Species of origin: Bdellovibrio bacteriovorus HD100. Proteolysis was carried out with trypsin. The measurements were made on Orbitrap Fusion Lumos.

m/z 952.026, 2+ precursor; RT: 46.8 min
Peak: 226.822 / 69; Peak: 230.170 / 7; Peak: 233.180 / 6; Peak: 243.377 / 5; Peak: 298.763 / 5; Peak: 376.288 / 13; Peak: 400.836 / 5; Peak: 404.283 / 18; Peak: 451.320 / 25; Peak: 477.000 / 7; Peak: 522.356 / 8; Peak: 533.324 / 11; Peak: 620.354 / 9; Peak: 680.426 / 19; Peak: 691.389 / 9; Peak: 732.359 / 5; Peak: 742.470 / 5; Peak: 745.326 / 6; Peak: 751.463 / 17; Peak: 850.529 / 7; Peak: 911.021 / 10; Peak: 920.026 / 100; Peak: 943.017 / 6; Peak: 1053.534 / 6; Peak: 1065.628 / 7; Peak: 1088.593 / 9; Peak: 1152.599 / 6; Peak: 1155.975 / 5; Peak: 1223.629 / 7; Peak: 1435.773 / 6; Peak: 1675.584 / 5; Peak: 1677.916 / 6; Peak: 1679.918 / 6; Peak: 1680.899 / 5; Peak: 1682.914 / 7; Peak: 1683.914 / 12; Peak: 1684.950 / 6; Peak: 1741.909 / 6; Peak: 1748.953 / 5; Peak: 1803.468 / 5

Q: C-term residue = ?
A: K, that is, lysine.

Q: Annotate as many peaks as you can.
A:
precursor-CH4SO 2+ 920.026
y(1) 451.320
y(4) 680.426
b(1) 404.283
y(5) 751.463
a(1) 376.288
b(2) 533.324
b(4) 691.389
b(3) 620.354
b(8)-CH4SO 1088.593
y(2) 522.356
b(9) 1223.629
y(6) 850.529
y(8) 1065.628
b(8) 1152.599
precursor-H2O 2+ 943.017
y(12)-CH4SO 1435.773
b(7) 1053.534

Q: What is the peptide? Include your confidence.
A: [TMTpro]-VESAM[Oxidation]SQVAGTAK[TMTpro]
Estimated confidence: confident, 99%

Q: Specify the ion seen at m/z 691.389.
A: m/z 691.389, ion b(4), the first 4 residues (VESA), charge 1+.

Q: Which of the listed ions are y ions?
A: y1, y2, y4, y5, y6 and y8.

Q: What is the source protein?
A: Large ribosomal subunit protein uL11 (rplK, P62432), residues 121 to 133.

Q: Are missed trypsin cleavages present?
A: No site was missed.